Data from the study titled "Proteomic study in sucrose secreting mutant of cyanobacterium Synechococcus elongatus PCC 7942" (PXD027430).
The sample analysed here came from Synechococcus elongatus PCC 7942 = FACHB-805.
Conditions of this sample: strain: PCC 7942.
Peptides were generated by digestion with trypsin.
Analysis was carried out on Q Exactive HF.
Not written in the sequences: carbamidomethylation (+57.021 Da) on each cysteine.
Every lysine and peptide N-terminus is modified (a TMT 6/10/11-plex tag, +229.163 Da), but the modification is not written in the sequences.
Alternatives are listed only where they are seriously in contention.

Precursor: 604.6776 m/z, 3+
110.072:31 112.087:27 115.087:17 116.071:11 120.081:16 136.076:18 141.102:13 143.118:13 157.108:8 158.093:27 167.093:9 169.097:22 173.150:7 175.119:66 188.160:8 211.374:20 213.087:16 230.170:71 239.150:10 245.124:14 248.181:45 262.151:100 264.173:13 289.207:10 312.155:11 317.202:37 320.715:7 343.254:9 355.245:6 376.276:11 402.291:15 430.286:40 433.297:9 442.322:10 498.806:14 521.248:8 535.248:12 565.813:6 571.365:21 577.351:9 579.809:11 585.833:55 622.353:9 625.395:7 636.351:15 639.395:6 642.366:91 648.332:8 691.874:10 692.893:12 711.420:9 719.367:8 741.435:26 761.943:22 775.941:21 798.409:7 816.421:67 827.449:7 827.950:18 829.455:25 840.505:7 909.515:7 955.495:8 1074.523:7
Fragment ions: 175.119 y1; 262.151 y2; 535.248 y5; 648.332 y6; 719.367 y7; 816.421 y8; 585.833 y11^2+; 691.874 y13^2+; 317.202 b1; 430.286 b2; 642.366 b4; 741.435 b5; 840.505 b6; 498.806 b7^2+; 639.395 b10^2+; 711.420 b12^2+; 775.941 b13^2+; 157.108 y1-H2O; 158.093 y1-NH3; 245.124 y2-NH3; 798.409 y8-H2O; 955.495 y9-NH3; 289.207 a1; 402.291 a2; 141.102 PA-CO internal; 169.097 PA internal; 213.087 PD internal; 312.155 PDV internal; 355.245 VVR internal; 112.087 imm(R-NH3); 230.170 intact tag
Candidate sequences:
1) SLPDVVRPAISGESR (confidence 0.99)
Modified residues: only the fixed ones
Error: +0.3 ppm
Bonds covered: 12 of 14
Residues the ladder does not order: P3-D4, S11-G12